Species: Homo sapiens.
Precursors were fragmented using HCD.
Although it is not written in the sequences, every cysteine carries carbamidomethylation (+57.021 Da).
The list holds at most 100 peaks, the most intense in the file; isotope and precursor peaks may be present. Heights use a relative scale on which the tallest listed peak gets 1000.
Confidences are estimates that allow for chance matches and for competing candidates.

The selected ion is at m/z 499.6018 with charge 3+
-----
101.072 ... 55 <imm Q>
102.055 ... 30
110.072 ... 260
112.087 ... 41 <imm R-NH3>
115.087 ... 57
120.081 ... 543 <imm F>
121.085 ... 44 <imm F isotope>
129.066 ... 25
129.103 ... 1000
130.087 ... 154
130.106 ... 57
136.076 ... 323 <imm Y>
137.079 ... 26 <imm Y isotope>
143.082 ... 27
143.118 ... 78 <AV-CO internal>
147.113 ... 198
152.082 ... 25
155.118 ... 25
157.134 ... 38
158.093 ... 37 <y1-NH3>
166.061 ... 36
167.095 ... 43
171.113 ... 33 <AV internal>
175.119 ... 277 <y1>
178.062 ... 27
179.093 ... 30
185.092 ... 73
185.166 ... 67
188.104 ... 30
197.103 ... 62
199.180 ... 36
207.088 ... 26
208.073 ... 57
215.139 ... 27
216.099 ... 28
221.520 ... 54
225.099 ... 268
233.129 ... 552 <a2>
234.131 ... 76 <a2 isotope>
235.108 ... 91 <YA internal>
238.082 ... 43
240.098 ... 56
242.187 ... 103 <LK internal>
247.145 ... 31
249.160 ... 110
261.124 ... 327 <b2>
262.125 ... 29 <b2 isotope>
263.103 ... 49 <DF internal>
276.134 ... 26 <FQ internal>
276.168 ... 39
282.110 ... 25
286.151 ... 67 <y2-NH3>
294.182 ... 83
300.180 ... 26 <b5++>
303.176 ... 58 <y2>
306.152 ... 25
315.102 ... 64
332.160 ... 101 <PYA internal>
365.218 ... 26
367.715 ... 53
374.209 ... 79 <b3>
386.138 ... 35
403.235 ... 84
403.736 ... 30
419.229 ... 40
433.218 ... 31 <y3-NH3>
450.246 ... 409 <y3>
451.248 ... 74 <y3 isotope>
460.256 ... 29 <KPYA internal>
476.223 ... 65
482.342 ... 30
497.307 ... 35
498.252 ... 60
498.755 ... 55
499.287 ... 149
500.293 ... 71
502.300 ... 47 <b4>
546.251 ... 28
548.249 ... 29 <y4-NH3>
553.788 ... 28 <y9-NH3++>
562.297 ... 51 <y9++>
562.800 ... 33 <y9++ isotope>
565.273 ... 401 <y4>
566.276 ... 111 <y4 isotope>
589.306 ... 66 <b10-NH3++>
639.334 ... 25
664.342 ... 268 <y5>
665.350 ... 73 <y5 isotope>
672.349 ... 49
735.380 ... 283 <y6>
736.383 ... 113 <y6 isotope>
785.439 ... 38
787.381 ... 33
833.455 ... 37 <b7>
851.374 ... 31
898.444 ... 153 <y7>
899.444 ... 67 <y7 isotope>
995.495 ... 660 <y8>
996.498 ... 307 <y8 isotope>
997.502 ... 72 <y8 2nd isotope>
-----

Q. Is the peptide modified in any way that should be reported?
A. None to report.

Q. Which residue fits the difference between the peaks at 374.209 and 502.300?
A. The observed gap, 128.091, agrees with the residue mass of lysine (K), 128.095.

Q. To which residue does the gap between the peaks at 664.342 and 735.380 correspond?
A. The gap amounts to 71.038; the matching residue is alanine (A) at residue mass 71.037.

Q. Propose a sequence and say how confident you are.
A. PYLKPYAVDFQR
ID confidence: very strong, 99%
Not ruled out: n/a

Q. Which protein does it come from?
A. 1,4-alpha-glucan-branching enzyme (GBE1, Q04446), residues 36 to 47.